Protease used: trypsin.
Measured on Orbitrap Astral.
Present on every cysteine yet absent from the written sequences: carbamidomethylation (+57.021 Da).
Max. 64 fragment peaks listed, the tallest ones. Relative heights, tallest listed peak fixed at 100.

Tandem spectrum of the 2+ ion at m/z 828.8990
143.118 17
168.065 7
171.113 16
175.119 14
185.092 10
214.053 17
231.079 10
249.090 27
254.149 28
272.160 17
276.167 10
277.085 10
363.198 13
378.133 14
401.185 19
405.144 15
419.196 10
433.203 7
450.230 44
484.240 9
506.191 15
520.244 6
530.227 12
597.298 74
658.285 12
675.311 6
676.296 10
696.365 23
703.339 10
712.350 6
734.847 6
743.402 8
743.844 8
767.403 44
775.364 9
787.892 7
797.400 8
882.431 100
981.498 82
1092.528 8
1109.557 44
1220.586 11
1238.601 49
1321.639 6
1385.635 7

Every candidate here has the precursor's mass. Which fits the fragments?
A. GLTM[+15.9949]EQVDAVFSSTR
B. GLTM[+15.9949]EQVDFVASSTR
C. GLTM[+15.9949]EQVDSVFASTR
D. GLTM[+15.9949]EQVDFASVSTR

A: GLTM[+15.9949]EQVDAVFSSTR.

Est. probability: 99%
Labelled peaks: 175.119: y1, 276.167: y2, 363.198: y3, 450.230: y4, 597.298: y5, 696.365: y6, 767.403: y7, 882.431: y8, 981.498: y9, 1109.557: y10, 1238.601: y11, 1385.635: y12, 743.844: y13(2+), 171.113: b2, 272.160: b3, 419.196: b4, 676.296: b6, 775.364: b7, 433.203: y4-NH3, 1092.528: y10-NH3, 1220.586: y11-H2O, 1321.639: y12-CH4SO, 254.149: b3-H2O, 401.185: b4-H2O, 484.240: b5-CH4SO, 530.227: b5-H2O, 658.285: b6-H2O, 143.118: a2, 231.079: int. TM[+15.9949]-H2O, 249.090: int. TM[+15.9949], 277.085: int. M[+15.9949]E, 378.133: int. TM[+15.9949]E, 405.144: int. M[+15.9949]EQ, 506.191: int. TM[+15.9949]EQ